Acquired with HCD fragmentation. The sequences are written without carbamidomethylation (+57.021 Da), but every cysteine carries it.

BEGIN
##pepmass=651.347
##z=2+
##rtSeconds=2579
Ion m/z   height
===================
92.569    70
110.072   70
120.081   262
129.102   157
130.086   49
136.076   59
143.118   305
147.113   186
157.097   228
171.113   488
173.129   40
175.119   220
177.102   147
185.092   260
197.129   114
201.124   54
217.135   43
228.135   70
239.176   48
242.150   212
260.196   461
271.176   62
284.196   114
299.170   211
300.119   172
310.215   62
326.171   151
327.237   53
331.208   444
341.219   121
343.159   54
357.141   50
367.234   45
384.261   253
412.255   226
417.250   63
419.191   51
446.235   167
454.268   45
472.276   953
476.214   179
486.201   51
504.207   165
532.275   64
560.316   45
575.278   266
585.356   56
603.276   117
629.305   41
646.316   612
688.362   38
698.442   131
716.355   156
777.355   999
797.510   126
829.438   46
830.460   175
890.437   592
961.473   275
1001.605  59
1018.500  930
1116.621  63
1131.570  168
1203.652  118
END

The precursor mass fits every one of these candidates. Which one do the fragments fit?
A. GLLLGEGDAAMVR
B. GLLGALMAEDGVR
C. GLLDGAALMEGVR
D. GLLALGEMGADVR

Which one? B, GLLGALMAEDGVR. b and y ions that find a matching peak: 5 for A, 14 for B, 6 for C and 6 for D.

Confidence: 99%
Fragment ions: 129.10 internal GV-CO, 143.12 a2, 157.10 internal GV, 171.11 b2, 175.12 y1, 242.15 internal LGA, 284.20 b3, 331.21 y3, 341.22 b4, 384.26 a5, 412.26 b5, 446.24 y4, 575.28 y5, 646.32 y6, 777.36 y7, 890.44 y8, 961.47 y9, 1018.50 y10, 1131.57 y11